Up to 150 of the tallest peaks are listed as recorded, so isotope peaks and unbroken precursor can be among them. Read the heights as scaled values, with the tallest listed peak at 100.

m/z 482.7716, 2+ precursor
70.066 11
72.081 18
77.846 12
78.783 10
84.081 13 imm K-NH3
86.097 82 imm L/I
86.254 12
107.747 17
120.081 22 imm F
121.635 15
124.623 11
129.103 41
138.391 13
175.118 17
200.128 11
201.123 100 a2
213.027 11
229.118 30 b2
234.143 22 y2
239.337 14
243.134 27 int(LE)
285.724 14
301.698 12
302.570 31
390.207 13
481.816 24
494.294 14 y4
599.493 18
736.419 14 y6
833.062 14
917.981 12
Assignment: DLLEFIKS (85%)
Modified residues: none; Monoisotopic mass: 963.5277 Da; Mass error: +1.0 ppm; Explained intensity: 48%; Residues the ladder does not order: D1-L2, L3-E4, F5-I6, K7-S8

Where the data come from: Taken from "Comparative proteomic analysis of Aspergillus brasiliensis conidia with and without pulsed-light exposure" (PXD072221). In terms of species, the sample is from Aspergillus brasiliensis CBS 101740. Sample conditions: strain: CBS 101740; material: conidia; treatment: pulsed light; dose: 1.24 J/cm2. enzyme=trypsin. What were the spectra measured on? Q Exactive HF.